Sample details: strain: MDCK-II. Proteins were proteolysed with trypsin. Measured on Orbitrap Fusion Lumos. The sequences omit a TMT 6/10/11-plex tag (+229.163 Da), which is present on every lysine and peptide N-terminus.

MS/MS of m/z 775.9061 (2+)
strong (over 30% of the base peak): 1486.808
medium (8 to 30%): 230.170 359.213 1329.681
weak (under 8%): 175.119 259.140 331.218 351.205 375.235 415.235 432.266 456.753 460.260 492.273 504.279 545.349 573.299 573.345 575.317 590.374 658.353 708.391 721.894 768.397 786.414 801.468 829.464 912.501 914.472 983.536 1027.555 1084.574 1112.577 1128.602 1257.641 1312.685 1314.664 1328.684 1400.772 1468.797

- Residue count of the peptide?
  The peptide is 11 residues long.

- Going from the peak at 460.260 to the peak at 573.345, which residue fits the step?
  Taking the difference yields 113.085, in agreement with leucine or isoleucine (L/I), residue mass 113.084.

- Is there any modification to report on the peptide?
  Yes. Modification entry: oxidation on M6.

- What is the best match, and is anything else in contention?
  ETLQQM(+15.99)AEVTR (99%)

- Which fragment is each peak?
    175.12 y1
  230.17 cleaved tag
  259.14 y2-NH3
  331.22 a1
  359.21 b1
  375.24 y3
  432.27 a2
  460.26 b2
  504.28 y4
  545.35 a3
  573.35 b3
  575.32 y5
  658.35 y6-CH4SO
  786.41 y7-CH4SO
  801.47 a5
  829.46 b5
  912.50 b6-CH4SO
  914.47 y8-CH4SO
  983.54 b7-CH4SO
  1027.56 y9-CH4SO
  1112.58 b8-CH4SO
  1128.60 y10-CH4SO
  1257.64 b9-H2O

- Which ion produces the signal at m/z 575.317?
  That's y5 at m/z 575.317, in other words the last 5 residues (AEVTR), charge 1+.

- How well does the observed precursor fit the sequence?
  Against the calculated m/z of 775.9059, the error is +0.2 ppm.

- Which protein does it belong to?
  Glucosidase 2 subunit beta (PRKCSH, A0A8C0NY04), residues 124 to 134.

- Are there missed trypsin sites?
  No missed sites.